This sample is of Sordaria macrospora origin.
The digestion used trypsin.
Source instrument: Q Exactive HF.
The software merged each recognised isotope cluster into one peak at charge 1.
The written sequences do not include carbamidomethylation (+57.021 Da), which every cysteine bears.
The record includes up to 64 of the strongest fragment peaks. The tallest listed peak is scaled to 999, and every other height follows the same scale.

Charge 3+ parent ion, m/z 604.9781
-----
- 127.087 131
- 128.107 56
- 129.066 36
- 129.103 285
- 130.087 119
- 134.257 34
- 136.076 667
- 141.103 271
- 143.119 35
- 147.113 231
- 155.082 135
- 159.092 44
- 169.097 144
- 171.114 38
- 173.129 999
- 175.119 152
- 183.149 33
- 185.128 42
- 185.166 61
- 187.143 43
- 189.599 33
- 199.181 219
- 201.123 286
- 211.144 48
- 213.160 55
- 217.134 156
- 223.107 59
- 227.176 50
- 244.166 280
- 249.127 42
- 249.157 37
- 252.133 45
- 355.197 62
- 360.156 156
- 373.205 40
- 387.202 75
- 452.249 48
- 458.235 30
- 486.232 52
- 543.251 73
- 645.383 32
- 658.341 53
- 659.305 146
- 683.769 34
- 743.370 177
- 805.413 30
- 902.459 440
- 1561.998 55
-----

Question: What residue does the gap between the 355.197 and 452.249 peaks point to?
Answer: The spacing comes out at 97.052. That corresponds to proline (P), residue mass 97.053.

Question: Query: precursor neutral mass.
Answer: 1811.912 Da; that is (m/z − 1.00728) times 3.

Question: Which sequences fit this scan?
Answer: SIGPPYQPAPFDGLEPK [0.99]

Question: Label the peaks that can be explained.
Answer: 147.113 (y1), 244.166 (y2), 373.205 (y3), 658.341 (y6), 805.413 (y7), 902.459 (y8), 201.123 (b2), 355.197 (b4), 452.249 (b5), 743.370 (b7), 129.103 (y1-18), 130.087 (y1-17), 173.129 (a2), 127.087 (int(GP-28)), 141.103 (int(PA-28)), 143.119 (int(IG-28)), 155.082 (int(GP)), 169.097 (int(PA)), 171.114 (int(IG)), 252.133 (int(GPP)), 360.156 (int(PFD)), 486.232 (int(PPYQ)), 659.305 (int(PFDGLE)), 136.076 (immonium Y)